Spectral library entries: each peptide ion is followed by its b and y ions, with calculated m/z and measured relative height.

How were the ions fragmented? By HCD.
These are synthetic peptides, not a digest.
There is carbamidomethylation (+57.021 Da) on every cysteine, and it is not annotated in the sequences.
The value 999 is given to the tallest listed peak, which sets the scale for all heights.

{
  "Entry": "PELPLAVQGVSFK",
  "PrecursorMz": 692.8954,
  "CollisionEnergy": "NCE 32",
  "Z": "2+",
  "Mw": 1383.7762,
  "MZ": [147.113, 227.103, 294.181, 340.187, 381.213, 437.239, 480.282, 523.306, 537.303, 550.324, 579.848, 621.361, 665.362, 720.429, 764.430, 835.467, 948.551, 1045.604, 1158.688, 1287.731],
  "i": [20, 999, 30, 360, 50, 20, 20, 160, 100, 20, 60, 30, 110, 10, 110, 180, 80, 779, 110, 30],
  "assignment": ["y1", "b2", "y2", "b3", "y3", "b4", "y4", "y10^2", "y5", "b5", "y11^2", "b6", "y6", "b7", "y7", "y8", "y9", "y10", "y11", "y12"]
}

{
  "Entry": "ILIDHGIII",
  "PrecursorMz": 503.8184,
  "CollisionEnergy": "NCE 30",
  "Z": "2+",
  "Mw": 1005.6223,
  "MZ": [132.102, 227.175, 245.186, 381.729, 438.271, 592.345, 649.367, 762.451, 780.461, 875.535, 893.545],
  "i": [569, 240, 300, 90, 220, 70, 470, 999, 380, 509, 170],
  "assignment": ["y1", "b2", "y2", "b7^2", "b8^2", "b5", "b6", "b7", "y7", "b8", "y8"]
}

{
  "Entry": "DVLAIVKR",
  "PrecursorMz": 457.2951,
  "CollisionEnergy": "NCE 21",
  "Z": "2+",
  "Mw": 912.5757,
  "MZ": [175.119, 215.103, 293.705, 303.214, 328.187, 350.247, 399.224, 399.782, 402.282, 512.308, 515.366, 586.404, 611.376, 699.488],
  "i": [80, 519, 100, 60, 310, 999, 260, 200, 250, 90, 470, 839, 40, 689],
  "assignment": ["y1", "b2", "y5^2", "y2", "b3", "y6^2", "b4", "y7^2", "y3", "b5", "y4", "y5", "b6", "y6"]
}

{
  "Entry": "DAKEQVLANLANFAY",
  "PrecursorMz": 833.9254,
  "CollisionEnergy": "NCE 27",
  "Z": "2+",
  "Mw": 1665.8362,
  "MZ": [182.081, 253.118, 315.166, 400.187, 428.232, 444.209, 485.254, 514.230, 541.796, 572.267, 577.314, 585.267, 634.336, 671.336, 698.351, 707.870, 743.388, 784.420, 812.394, 855.457, 883.431, 969.500, 996.515, 1082.584, 1095.583, 1153.621, 1267.664],
  "i": [170, 270, 40, 140, 20, 80, 160, 80, 290, 140, 210, 50, 250, 360, 50, 999, 110, 270, 70, 240, 60, 130, 50, 110, 10, 140, 120],
  "assignment": ["y1", "y2", "b3", "y3", "b8^2", "b4", "b9^2", "y4", "b10^2", "b5", "b11^2", "y5", "b12^2", "b6", "y6", "b13^2", "b14^2", "b7", "y7", "b8", "y8", "b9", "y9", "b10", "y10", "b11", "b12"]
}

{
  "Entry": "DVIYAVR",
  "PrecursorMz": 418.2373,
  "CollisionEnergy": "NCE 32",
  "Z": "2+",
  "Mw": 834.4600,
  "MZ": [175.119, 215.103, 274.187, 345.224, 508.288, 621.372],
  "i": [253, 289, 60, 301, 999, 963],
  "assignment": ["y1", "b2", "y2", "y3", "y4", "y5"]
}

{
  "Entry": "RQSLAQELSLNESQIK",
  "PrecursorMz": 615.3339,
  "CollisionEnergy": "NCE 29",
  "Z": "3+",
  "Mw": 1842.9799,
  "MZ": [147.113, 243.145, 260.197, 278.664, 285.167, 342.693, 359.690, 372.199, 388.255, 407.214, 416.232, 459.748, 463.756, 475.287, 485.283, 507.272, 516.290, 556.320, 604.330, 684.379, 718.373, 792.902, 813.421, 831.457, 918.489, 926.505, 1013.537, 1031.573, 1126.621, 1160.616],
  "i": [130, 30, 100, 110, 30, 110, 20, 60, 50, 350, 30, 20, 60, 250, 310, 160, 30, 529, 200, 480, 709, 10, 999, 320, 809, 140, 150, 160, 30, 60],
  "assignment": ["y1", "b4^2", "y2", "b5^2", "b2", "b6^2", "y6^2", "b3", "y3", "b7^2", "y7^2", "y8^2", "b8^2", "y4", "b4", "b9^2", "y9^2", "b5", "y5", "b6", "y6", "b14^2", "b7", "y7", "y8", "b8", "b9", "y9", "b10", "y10"]
}

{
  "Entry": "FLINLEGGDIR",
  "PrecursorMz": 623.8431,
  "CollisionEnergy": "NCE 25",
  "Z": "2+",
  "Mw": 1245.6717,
  "MZ": [175.119, 261.160, 288.203, 374.244, 380.203, 403.230, 437.225, 460.251, 488.287, 493.767, 517.273, 550.309, 601.371, 646.315, 730.413, 759.400, 873.442, 959.483, 986.527, 1099.611],
  "i": [40, 999, 350, 170, 10, 20, 20, 60, 210, 300, 529, 40, 130, 839, 60, 410, 979, 50, 669, 30],
  "assignment": ["y1", "b2", "y2", "b3", "y7^2", "y3", "y8^2", "y4", "b4", "y9^2", "y5", "y10^2", "b5", "y6", "b6", "y7", "y8", "b9", "y9", "y10"]
}

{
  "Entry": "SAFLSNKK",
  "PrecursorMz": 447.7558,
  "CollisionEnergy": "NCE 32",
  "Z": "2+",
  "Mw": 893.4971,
  "MZ": [147.113, 159.076, 275.208, 295.187, 306.145, 368.721, 389.251, 404.240, 419.229, 476.283, 589.367, 736.435, 807.472],
  "i": [130, 509, 140, 50, 300, 509, 120, 170, 30, 999, 909, 889, 60],
  "assignment": ["y1", "b2", "y2", "y5^2", "b3", "y6^2", "y3", "y7^2", "b4", "y4", "y5", "y6", "y7"]
}

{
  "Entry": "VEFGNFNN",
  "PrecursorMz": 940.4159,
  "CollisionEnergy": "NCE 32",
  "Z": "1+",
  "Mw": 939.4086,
  "MZ": [133.061, 229.118, 247.104, 394.172, 433.208, 547.251, 694.320, 712.305],
  "i": [100, 999, 579, 230, 130, 260, 480, 210],
  "assignment": ["y1", "b2", "y2", "y3", "b4", "b5", "b6", "y6"]
}

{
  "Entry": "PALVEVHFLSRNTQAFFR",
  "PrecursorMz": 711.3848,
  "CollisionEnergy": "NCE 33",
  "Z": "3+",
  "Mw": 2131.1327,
  "MZ": [169.097, 175.119, 282.181, 381.250, 510.292, 563.791, 609.361, 620.333, 693.867, 762.397, 769.399, 811.931, 876.452, 883.442, 893.488, 925.987, 979.518, 982.529, 1018.047],
  "i": [847, 532, 423, 76, 98, 87, 43, 119, 293, 554, 54, 478, 999, 98, 76, 869, 54, 673, 565],
  "assignment": ["b2", "y1", "b3", "b4", "b5", "y9^2", "b6", "y10^2", "y11^2", "y12^2", "y6", "y13^2", "y14^2", "y7", "b8", "y15^2", "b17^2", "y16^2", "y17^2"]
}

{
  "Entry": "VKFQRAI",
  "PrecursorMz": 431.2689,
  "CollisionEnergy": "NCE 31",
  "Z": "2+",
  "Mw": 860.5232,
  "MZ": [228.171, 359.240, 375.239, 381.735, 487.299, 634.367, 762.462],
  "i": [50, 30, 20, 200, 150, 999, 120],
  "assignment": ["b2", "y3", "b3", "y6^2", "y4", "y5", "y6"]
}

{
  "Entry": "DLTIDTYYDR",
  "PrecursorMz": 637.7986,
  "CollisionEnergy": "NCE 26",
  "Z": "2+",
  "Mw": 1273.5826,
  "MZ": [175.119, 229.118, 290.146, 330.166, 443.250, 453.209, 473.219, 523.743, 616.273, 717.320, 832.347, 945.431, 1046.479],
  "i": [70, 350, 30, 350, 20, 80, 10, 50, 110, 260, 999, 460, 470],
  "assignment": ["y1", "b2", "y2", "b3", "b4", "y3", "y7^2", "y8^2", "y4", "y5", "y6", "y7", "y8"]
}

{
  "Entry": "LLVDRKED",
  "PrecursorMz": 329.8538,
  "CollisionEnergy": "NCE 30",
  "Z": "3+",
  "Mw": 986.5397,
  "MZ": [134.045, 227.175, 263.087, 274.145, 331.659, 381.193, 391.182, 437.735, 547.283, 662.310, 761.379],
  "i": [90, 40, 10, 180, 110, 579, 50, 290, 340, 999, 559],
  "assignment": ["y1", "b2", "y2", "y4^2", "y5^2", "y6^2", "y3", "y7^2", "y4", "y5", "y6"]
}